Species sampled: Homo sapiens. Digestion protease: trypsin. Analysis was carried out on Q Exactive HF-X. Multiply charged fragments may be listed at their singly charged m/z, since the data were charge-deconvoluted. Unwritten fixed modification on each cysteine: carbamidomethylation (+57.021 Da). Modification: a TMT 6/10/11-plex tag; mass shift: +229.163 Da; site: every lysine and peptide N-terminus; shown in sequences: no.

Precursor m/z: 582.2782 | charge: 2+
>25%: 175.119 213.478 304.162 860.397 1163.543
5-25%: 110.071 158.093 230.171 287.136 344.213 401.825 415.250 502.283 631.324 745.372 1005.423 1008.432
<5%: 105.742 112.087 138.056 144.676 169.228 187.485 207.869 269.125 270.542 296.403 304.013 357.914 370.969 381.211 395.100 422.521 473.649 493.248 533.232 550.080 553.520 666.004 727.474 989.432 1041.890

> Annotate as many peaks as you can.
y_1 = 175.119; y_2 = 304.162; y_4 = 533.232; b_1 = 344.213; b_2 = 415.250; b_3 = 502.283; b_4 = 631.324; b_5 = 745.372; b_6 = 860.397; b_7 = 989.432; y_1-17 = 158.093; y_2-17 = 287.136; p = 1163.543; imm. R-17 = 112.087; cleaved tag = 230.171

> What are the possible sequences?
NASENDER 99%

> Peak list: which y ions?
y1, y2 and y4.

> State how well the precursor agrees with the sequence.
By calculation the m/z is 582.2781, which means an error of +0.1 ppm.

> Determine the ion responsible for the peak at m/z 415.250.
m/z 415.250, ion b_2, the first 2 residues (NA), charge 1+.

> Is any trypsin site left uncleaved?
Count: 0.